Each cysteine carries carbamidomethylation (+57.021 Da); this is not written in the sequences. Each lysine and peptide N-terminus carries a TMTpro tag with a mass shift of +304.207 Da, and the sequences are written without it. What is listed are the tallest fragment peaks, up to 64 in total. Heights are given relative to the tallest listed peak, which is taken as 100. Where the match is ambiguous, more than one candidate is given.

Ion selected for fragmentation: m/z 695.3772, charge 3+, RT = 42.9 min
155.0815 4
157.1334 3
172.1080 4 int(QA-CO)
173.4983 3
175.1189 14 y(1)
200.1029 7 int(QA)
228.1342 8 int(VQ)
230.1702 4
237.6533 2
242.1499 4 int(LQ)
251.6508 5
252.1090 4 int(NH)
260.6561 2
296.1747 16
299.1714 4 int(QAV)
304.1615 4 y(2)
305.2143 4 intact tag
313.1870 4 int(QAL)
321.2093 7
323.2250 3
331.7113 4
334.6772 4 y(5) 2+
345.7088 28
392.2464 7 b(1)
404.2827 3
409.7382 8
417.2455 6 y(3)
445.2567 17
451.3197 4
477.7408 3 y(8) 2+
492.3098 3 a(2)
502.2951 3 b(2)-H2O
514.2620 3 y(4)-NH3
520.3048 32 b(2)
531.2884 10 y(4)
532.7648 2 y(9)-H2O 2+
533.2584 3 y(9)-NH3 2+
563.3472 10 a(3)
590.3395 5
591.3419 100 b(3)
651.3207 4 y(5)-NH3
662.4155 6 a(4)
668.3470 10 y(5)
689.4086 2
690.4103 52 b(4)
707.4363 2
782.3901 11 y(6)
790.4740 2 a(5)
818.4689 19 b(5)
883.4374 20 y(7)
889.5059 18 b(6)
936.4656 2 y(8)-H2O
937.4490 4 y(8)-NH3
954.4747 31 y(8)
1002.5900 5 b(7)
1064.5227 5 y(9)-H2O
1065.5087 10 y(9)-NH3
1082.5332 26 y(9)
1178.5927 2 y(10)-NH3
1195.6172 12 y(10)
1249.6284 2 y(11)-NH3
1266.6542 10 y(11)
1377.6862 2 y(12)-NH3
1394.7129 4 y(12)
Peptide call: SQAVQALQATNHNLER
ID confidence: secure
Modified residues: only the fixed ones | Calculated monoisotopic mass: 2083.1095 Da | Precursor error: +0.1 ppm | Bond coverage: 15 of 15 | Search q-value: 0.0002 | Protein match: Ubiquitin carboxyl-terminal hydrolase (Usp13, A0ABK0M4U5) | Protein's organism: Rattus norvegicus | Measured neutral mass: 2083.110 Da | Order taken from the database: none

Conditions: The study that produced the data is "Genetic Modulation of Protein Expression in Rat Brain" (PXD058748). The sample was taken from Rattus norvegicus. The sample: material: whole brain. The sample was digested using trypsin. Instrument = Orbitrap Fusion; fragmentation = HCD.